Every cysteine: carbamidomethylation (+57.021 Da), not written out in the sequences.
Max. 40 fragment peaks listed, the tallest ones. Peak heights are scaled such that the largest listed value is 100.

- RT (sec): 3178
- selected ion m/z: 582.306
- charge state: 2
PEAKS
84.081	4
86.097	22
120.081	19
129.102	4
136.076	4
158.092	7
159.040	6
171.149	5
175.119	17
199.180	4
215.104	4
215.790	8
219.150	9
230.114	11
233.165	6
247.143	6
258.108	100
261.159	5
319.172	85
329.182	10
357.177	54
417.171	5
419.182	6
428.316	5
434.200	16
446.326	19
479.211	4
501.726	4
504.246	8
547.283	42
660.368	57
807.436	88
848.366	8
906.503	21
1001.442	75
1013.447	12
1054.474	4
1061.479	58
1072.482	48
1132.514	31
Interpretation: [Carbamyl]-DVVFLIDGSR [0.90]
Calculated monoisotopic mass: 1162.5982 Da
Share of listed intensity explained: 66%
Backbone bonds with an ion: 8 of 9
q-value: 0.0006
Source protein: Collagen alpha-3(VI) chain (Col6a3, E9PWQ3)
Species: Mus musculus
Measured neutral mass: 1162.597 Da
Order not fixed by the main ion series: G8-S9
Peak annotations:
ion	m/z
imm. L/I	86.10
imm. F	120.08
y1-NH3+	158.09
b1+	159.04
y1+	175.12
int. VF-CO	219.15
a2+	230.11
int. FL-CO	233.17
int. VF	247.14
b2+	258.11
int. FL	261.16
y3+	319.17
a3+	329.18
b3+	357.18
y4-NH3+	417.17
y4+	434.20
b4+	504.25
y5+	547.28
y6+	660.37
y7+	807.44
y8+	906.50

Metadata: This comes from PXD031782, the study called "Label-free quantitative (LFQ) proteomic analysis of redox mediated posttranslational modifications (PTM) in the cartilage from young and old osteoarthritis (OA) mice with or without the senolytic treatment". Sample species: Mus musculus. Sample details: strain: C57BL/6; material: knee joint cartilage; health: osteoarthritis (anterior cruciate ligament transection). Proteins were subjected to digestion with trypsin. Data were collected on Q Exactive HF.